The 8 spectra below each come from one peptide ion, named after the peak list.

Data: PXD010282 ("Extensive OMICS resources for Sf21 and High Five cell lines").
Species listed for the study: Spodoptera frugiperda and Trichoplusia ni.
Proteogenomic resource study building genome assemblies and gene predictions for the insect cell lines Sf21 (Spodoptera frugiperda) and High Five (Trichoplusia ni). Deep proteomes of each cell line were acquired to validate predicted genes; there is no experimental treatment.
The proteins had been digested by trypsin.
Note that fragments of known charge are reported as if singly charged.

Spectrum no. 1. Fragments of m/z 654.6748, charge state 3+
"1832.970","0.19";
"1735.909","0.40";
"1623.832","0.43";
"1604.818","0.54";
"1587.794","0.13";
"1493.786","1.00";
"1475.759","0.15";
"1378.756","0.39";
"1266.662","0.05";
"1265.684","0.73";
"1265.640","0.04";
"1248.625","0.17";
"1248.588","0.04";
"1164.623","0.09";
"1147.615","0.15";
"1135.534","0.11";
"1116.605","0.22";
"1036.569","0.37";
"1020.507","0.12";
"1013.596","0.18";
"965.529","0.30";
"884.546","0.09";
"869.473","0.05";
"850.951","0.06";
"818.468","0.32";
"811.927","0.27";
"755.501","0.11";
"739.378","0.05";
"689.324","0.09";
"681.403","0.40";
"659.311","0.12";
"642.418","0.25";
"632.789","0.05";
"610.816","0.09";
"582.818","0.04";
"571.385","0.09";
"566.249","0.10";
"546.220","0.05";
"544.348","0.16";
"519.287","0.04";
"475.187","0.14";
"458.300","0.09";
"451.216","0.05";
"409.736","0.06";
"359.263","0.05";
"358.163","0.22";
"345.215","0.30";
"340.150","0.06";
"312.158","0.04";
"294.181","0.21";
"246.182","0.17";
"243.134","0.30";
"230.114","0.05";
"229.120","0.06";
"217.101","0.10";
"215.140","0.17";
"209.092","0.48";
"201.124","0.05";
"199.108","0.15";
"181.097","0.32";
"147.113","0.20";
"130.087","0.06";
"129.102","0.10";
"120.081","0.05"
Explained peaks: y13 (1493.786), y11 (1265.684), y14-18 (1604.818), b2-18 (209.092), y6 (681.403), y15 (1735.909), y12 (1378.756), y9 (1036.569), y7 (818.468), int. LE (243.134), y8 (965.529), y14(2+) (811.927), int. LED (358.163), y1 (147.113), y16 (1832.970), y2 (246.182), int. LT (215.140), y11-17 (1248.625), y5 (544.348), y10-17 (1147.615), a2 (199.108), y13-18 (1475.759), y1-18 (129.102), b5-18 (566.249), y10 (1164.623), y7(2+) (409.736), int. LED-18 (340.150), y1-17 (130.087), int. DL (229.120), imm. F (120.081), b4-18 (451.216), b11-17(2+) (632.789), int. TQ (230.114), y3 (359.263), int. DL-28 (201.124), y10(2+) (582.818)
What it could be:
* EPLEDLTQAFHHGQIVK [near certain, 99%]
Molecular formula: C88H136N24O27; Calculated mass: 1961.0007 Da

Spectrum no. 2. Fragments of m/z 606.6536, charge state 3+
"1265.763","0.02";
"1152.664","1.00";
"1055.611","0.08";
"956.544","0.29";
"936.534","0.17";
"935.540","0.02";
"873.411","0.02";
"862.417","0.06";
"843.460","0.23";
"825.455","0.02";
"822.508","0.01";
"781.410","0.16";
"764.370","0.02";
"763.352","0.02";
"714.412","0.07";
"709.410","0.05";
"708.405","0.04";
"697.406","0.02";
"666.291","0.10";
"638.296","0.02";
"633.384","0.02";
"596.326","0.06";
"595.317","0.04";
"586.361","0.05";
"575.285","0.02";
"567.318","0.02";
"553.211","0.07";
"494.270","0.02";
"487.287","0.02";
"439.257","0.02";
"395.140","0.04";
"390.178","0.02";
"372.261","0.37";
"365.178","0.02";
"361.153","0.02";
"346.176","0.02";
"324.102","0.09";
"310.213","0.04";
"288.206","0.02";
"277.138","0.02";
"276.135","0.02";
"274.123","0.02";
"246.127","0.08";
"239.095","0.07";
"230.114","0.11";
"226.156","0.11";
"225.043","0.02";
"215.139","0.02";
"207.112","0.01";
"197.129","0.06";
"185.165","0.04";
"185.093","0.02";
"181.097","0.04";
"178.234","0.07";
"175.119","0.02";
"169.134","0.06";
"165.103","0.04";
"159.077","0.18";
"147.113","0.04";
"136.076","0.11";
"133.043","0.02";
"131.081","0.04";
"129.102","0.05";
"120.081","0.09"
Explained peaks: y10 (1152.664), y3 (372.261), y8 (956.544), y7 (843.460), b2 (159.077), imm. Y (136.076), b3 (230.114), int. PK (226.156), b6 (666.291), int. YC[Carbamidomethyl] (324.102), y9 (1055.611), int. C[Carbamidomethyl]I-28 (246.127), y6 (714.412), b5 (553.211), b8 (862.417), int. PV-28 (169.134), int. PV (197.129), y1-18 (129.102), y5 (586.361), int. AYC[Carbamidomethyl] (395.140), int. IPV (310.213), y1 (147.113), a2 (131.081), y4 (487.287), a6 (638.296), y11(2+) (633.384), int. PVLE (439.257), b7 (763.352), y7-18 (825.455), imm. C(cam) (133.043), y11 (1265.763), int. C[Carbamidomethyl]I (274.123), int. PVLEQ (567.318)
What it could be:
* TGAYC[Carbamidomethyl]IPVLEQVDPKK [near certain, 99%]
Molecular formula: C81H132N20O25S; Calculated mass: 1816.9393 Da

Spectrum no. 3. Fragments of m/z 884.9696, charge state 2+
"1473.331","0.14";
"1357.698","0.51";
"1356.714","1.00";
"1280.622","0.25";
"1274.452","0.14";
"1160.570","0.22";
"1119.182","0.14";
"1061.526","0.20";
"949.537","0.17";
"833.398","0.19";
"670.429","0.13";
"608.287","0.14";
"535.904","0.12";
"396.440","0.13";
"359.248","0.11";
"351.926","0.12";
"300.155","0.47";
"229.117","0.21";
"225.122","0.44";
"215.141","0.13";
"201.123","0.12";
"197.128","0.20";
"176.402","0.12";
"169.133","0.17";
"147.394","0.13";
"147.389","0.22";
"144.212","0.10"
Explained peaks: y12 (1356.714), b3 (300.155), b2-18 (225.122), y10 (1160.570), int. DL (229.117), int. PV (197.128), y9 (1061.526), y7 (833.398), int. PV-28 (169.133), a2 (215.141), int. LS (201.123)
What it could be:
* ELGLPVVDLSQEDNLK [very likely, 90%]
Molecular formula: C77H129N19O28; Calculated mass: 1767.9254 Da

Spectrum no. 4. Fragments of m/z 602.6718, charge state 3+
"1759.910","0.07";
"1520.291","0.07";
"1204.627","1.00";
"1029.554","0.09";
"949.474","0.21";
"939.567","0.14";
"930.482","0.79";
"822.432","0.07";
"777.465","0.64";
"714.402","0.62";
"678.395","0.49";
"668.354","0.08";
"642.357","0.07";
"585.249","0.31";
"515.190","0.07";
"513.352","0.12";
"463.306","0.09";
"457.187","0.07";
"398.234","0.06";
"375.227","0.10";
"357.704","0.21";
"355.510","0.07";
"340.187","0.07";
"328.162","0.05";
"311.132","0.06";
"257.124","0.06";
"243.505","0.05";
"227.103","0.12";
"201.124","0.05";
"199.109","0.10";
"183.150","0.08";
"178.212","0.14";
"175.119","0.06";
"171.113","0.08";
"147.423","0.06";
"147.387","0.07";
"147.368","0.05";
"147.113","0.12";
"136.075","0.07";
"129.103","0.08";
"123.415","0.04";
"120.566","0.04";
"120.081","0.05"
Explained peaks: y8 (930.482), b7 (777.465), y6 (714.402), b6 (678.395), y6(2+) (357.704), int. EP (227.103), y1 (147.113), y3 (375.227), int. EP-28 (199.109), y9 (1029.554), b4 (463.306), y1-18 (129.103), int. PEI (340.187), int. IS (201.124)
What it could be:
* LVHISQVVSEPEIVEK [very likely, 90%]
Molecular formula: C81H136N20O26; Calculated mass: 1804.9935 Da

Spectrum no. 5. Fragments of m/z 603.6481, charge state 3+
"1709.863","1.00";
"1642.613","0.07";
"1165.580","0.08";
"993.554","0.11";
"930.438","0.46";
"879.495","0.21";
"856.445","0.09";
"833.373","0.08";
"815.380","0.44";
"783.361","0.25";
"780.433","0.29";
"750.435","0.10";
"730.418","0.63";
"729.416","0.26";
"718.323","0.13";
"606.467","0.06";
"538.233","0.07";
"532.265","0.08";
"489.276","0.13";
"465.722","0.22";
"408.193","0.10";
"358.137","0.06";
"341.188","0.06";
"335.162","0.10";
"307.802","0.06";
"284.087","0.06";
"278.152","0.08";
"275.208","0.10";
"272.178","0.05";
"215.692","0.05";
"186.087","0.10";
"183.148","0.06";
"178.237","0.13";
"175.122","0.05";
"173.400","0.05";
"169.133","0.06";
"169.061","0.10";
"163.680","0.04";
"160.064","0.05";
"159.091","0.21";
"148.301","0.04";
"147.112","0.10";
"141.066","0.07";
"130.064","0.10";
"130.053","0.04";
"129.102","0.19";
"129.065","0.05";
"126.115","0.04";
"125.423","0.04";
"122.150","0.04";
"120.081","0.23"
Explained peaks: y16 (1709.863), y8 (930.438), b8 (780.433), y7 (783.361), imm. F (120.081), y8(2+) (465.722), b9 (879.495), imm. W (159.091), y5(2+) (335.162), y4 (532.265), a2 (169.133), int. GA (129.065), y1 (175.122)
What it could be:
* VPTRPGATVFGGHNWGR [very likely, 90%]
Molecular formula: C81H121N27O21; Calculated mass: 1807.9230 Da

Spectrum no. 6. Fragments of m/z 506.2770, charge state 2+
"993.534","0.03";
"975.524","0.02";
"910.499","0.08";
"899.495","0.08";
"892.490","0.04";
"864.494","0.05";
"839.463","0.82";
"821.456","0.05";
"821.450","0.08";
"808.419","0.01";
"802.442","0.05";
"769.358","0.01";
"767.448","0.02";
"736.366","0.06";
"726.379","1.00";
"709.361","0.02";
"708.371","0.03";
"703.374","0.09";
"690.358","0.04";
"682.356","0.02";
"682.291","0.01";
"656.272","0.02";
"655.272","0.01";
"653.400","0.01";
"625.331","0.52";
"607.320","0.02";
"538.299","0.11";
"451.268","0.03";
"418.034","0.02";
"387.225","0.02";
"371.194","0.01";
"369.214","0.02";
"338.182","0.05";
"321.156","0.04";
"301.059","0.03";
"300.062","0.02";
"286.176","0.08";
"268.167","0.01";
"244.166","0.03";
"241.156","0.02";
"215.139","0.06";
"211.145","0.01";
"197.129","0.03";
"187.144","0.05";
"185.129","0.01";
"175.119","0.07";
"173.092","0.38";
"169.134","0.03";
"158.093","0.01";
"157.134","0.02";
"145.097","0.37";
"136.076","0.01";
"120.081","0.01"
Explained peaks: y6 (726.379), y7 (839.463), y5 (625.331), b2 (173.092), a2 (145.097), y4 (538.299), y7-18 (821.450), y8 (910.499), b3 (286.176), y1 (175.119), int. LT (215.139), y2 (338.182), int. LT-28 (187.144), y2-17 (321.156), y8-18 (892.490), y3 (451.268), int. LT-18 (197.129), y6-18 (708.371), int. AL-28 (157.134), b4 (387.225), y5-18 (607.320), b4-18 (369.214), b3-18 (268.167), int. AL (185.129), imm. Y (136.076), y1-17 (158.093)
What it could be:
* TALTSSIYR [near certain, 99%]
Molecular formula: C44H74N12O15; Calculated mass: 1010.5397 Da

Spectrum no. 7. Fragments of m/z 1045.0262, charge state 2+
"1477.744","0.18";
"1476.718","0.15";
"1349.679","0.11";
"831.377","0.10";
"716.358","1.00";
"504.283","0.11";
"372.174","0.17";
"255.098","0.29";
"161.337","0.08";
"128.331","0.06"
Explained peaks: y6 (716.358), b2-18 (255.098), b3 (372.174), y12 (1476.718), y4 (504.283), y7 (831.377)
What it could be:
* [Acetyl]-TEVQLQEFKLDPDSELR [very likely, 90%]
Molecular formula: C91H145N23O33; Calculated mass: 2088.0375 Da

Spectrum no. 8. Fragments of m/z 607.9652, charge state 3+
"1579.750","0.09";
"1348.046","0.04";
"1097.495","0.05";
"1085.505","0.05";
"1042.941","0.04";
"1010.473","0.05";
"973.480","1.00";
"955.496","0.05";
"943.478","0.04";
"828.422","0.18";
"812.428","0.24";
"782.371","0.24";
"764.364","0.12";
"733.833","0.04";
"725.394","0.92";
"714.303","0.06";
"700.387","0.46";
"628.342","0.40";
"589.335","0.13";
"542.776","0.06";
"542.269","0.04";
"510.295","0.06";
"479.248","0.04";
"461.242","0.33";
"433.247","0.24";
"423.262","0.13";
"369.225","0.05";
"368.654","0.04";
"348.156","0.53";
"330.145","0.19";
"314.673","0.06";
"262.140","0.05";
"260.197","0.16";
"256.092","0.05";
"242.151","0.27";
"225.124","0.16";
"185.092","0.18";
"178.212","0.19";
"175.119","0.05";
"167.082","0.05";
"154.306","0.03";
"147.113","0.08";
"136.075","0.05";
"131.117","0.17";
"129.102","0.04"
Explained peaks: y6 (725.394), y5 (628.342), b7 (782.371), y7 (812.428), b7-18 (764.364), y5(2+) (314.673), b9 (1010.473), b10 (1097.495), y1 (175.119), y8 (943.478)
What it could be:
* IVHTEDSPMSPPQIDR [very likely, 90%]
Molecular formula: C77H124N22O27S; Calculated mass: 1820.8727 Da